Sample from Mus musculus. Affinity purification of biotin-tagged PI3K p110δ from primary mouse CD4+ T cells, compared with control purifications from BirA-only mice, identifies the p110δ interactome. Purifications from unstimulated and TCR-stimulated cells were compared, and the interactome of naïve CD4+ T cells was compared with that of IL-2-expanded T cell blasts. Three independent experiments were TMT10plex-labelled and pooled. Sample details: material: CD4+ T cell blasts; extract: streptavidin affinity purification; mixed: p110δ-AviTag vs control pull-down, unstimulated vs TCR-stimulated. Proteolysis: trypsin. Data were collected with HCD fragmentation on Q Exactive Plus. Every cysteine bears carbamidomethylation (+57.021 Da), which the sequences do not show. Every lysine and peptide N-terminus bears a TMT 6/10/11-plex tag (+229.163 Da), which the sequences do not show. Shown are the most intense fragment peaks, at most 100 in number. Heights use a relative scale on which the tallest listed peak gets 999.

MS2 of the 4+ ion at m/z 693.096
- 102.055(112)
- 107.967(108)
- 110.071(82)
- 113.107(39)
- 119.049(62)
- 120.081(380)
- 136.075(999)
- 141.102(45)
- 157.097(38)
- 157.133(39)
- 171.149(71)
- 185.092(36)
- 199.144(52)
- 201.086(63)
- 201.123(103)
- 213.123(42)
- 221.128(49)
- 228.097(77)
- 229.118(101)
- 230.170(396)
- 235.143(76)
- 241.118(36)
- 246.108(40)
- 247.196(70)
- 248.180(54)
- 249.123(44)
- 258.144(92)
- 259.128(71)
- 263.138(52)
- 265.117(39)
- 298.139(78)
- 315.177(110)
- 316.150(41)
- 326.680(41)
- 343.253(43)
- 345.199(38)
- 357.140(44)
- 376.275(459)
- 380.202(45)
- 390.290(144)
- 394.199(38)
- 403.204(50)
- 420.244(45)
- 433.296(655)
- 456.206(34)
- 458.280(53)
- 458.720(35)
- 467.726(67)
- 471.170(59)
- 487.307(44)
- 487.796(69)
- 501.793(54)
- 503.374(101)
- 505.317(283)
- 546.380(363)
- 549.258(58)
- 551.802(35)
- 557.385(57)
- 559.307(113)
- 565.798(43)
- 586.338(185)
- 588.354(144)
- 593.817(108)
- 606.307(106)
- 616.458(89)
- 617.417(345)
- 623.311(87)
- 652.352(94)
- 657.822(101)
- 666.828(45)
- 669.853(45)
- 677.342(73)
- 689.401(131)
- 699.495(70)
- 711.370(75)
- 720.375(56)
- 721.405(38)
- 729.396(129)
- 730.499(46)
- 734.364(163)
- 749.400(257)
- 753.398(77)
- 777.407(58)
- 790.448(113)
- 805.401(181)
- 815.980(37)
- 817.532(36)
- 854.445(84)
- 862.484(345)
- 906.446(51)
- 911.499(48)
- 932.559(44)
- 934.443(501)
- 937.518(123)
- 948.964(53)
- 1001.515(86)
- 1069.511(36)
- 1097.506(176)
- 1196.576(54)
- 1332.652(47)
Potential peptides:
#1 W[Trp->Kynurenin]GEAGAEYVVESTGVFTTM[Oxidation]EK (prob. 0.90)
Chemical formula: C117[13C]8H191N25[15N]2O41S
Calculated mass: 2768.3621 Da
Explained intensity: 47%
Bond coverage: 14 of 20
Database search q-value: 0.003
Observed mass: 2768.355 Da
Assigned peaks: 102.055: imm E | 120.081: imm F | 136.075: imm Y | 228.097: int. STG-H2O | 230.170: tag ion | 246.108: int. STG | 258.144: int. TGV | 298.139: int. VES-H2O | 316.150: int. VES | 326.680: y3^2 | 376.275: y1 | 420.244: b1 | 487.307: y2-H2O | 505.317: y2 | 588.354: y3-CH4SO | 606.307: b3 | 652.352: y3 | 677.342: b4 | 689.401: y4-CH4SO | 734.364: b5 | 753.398: y4 | 777.407: a6 | 790.448: y5-CH4SO | 805.401: b6 | 854.445: y5 | 906.446: a7 | 934.443: b7 | 937.518: y6-CH4SO | 1001.515: y6 | 1069.511: a8 | 1097.506: b8 | 1196.576: b9